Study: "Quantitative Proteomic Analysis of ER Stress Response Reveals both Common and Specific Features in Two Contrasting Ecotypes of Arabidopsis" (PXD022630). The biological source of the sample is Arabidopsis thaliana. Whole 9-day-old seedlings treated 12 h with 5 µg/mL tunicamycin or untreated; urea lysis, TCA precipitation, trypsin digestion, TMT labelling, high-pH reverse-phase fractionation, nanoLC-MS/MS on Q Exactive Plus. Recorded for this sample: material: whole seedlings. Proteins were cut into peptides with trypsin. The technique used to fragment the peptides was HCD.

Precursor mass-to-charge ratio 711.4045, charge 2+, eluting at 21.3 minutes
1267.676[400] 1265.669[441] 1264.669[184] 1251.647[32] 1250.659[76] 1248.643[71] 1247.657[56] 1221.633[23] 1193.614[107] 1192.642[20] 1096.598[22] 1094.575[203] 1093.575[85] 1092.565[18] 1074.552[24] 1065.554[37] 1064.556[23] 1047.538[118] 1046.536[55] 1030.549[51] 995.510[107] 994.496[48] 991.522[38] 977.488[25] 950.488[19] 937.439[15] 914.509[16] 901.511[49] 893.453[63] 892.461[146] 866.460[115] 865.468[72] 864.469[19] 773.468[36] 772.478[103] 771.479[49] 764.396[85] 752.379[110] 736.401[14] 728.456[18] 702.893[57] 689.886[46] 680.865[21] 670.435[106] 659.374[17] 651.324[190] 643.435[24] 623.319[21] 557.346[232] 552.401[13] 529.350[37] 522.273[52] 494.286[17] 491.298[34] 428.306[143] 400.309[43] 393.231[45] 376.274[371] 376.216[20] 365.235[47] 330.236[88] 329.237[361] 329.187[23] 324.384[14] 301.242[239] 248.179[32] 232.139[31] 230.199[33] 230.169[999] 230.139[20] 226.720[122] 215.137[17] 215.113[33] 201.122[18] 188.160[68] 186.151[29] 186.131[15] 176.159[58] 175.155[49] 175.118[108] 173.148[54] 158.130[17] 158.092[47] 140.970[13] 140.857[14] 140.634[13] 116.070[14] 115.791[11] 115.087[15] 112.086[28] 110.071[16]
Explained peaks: tag ion at 230.169, y1 at 376.274, b1 at 329.237, a1 at 301.242, b3 at 557.346, y3 at 651.324, b2 at 428.306, y4 at 752.379, b4 at 670.435, b1 isotope at 330.236, y7 at 1093.575, y5 at 865.468, prec-NH3²⁺ at 702.893, b7 at 1046.536, b5 at 771.479, y6 at 994.496, a2 at 400.309, a3 at 529.350, y2 at 491.298, y6-NH3 at 977.488
Proposed peptides:
- [+229.1629]-VVELTC[+57.0215]DK[+229.1629]: confident
Formula: C56[13C]8H110N12[15N]2O19S
Monoisotopic mass: 1420.8001 Da
Mass error: -4.0 ppm
Bonds covered: 7 of 7
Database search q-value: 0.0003
Residues the ladder does not order: none